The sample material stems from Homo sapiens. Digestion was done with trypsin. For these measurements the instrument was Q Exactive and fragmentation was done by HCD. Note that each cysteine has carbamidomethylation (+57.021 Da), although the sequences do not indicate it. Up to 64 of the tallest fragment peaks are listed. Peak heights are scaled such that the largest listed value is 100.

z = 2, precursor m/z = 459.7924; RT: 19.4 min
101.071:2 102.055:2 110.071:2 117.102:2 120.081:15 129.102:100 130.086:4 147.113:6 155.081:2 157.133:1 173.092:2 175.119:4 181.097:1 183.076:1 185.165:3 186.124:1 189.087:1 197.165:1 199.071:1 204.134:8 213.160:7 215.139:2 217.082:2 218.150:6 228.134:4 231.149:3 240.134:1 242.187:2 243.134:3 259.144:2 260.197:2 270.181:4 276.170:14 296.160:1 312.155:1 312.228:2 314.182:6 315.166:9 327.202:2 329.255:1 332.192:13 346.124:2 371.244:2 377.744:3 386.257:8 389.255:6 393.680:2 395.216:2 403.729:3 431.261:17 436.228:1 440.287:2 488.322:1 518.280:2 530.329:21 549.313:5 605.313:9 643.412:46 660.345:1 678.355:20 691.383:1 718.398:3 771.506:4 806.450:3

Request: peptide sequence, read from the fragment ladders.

Converting the precursor at m/z 459.7924 (2+) to neutral mass gives 917.570 Da.

The y series is read from the C-terminus and starts from water plus a proton (19.018):
y1 147.113: +128.095 = K
y2 204.134: +57.021 = G
y3 332.192: +128.058 = Q
y4 431.261: +99.069 = V
y5 530.329: +99.068 = V
y6 643.412: +113.083 = L/I
y7 771.506: +128.094 = K
Mass difference, last y ion to MH+: 147.07 = F

b ions, from the N-terminus, starting at a proton (1.007):
b2 276.170: +275.163 = a mass that would fit F + K
b3 389.255: +113.085 = L/I
b4 488.322: +99.067 = V

Match: FKIVVQGK, calculated mass 917.570 Da. These steps cannot tell L from I.

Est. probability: 99%
Labelled peaks:
101.071 Imm-Q
120.081 Imm-F
129.102 y1-H2O
130.086 y1-NH3
147.113 y1
185.165 int. IV-CO
186.124 y2-H2O
204.134 y2
213.160 int. IV
228.134 int. VQ
242.187 int. KI
259.144 b2-NH3
276.170 b2
312.228 int. IVV
314.182 y3-H2O
315.166 y3-NH3
327.202 int. VVQ
332.192 y3
371.244 b3-H2O
377.744 y7-NH3++
386.257 y7++
389.255 b3
431.261 y4
440.287 int. IVVQ
488.322 b4
530.329 y5
643.412 y6
771.506 y7